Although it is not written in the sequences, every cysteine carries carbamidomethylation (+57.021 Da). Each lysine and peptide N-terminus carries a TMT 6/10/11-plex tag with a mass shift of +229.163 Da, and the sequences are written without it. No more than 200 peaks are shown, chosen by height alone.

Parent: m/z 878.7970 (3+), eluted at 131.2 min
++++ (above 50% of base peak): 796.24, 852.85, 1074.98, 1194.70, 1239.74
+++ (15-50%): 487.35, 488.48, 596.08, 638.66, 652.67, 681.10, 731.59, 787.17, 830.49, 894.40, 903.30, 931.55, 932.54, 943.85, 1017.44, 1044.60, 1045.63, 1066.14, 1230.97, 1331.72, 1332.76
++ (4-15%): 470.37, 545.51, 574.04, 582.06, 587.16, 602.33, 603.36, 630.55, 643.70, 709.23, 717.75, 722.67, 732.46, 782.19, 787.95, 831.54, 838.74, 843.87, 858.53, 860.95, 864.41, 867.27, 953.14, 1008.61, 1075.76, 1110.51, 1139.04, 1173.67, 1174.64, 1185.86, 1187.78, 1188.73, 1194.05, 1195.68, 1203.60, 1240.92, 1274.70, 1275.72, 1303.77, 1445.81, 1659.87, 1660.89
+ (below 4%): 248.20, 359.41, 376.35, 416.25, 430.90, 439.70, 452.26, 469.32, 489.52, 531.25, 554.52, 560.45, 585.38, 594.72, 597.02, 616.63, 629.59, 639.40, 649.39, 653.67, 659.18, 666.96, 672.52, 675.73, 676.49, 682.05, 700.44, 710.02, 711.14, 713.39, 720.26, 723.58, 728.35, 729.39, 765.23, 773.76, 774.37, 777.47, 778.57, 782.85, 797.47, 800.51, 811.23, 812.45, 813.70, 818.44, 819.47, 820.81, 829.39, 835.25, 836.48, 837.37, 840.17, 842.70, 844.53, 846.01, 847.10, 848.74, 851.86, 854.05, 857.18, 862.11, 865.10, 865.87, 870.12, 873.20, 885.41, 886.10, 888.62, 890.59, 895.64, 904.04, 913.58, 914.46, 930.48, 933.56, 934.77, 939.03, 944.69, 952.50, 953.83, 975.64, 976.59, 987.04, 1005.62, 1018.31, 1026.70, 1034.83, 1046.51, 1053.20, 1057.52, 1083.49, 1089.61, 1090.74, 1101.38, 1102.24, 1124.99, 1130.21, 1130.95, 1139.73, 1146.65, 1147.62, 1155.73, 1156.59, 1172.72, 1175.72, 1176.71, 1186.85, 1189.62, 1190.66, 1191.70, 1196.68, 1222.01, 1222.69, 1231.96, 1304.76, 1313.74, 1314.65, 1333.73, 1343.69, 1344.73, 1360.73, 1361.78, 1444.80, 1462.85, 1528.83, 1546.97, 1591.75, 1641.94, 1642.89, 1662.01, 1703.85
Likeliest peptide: SPADSLSSAAGASELSAEGAGKGR
Estimated probability: 98%
Modified residues: only the fixed ones | Formula: C103[13C]8H186N30[15N]2O41 | Precursor mass error: +1.1 ppm | Intensity explained: 12% | Bonds covered: 3 of 23 | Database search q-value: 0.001 | Precursor neutral mass: 2633.369 Da | Order not fixed by the main ion series: S1-G11, A12-S13, E14-G23
What each peak is: y13++ 731.59, y11++ 652.67, b23++ 1230.97, b13 1331.72, y9-NH3 1044.60, b11 1173.67, y16 or b16 1660.89, y11 1303.77, y11 iso1 1304.76, y5-NH3 700.44, b13-H2O 1313.74

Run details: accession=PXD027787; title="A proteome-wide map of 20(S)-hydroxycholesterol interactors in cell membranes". Species of origin: Mus musculus. Recorded for this sample: strain: NIH3T3; material: cell lysate; extract: biotinylated 20(S)-hydroxycholesterol probe pulldown; method: TMT6plex labelling, real-time search. Proteins were digested with trypsin. Peptides were fragmented with CID. Low-resolution MS/MS; allow 0.5 m/z on fragment masses.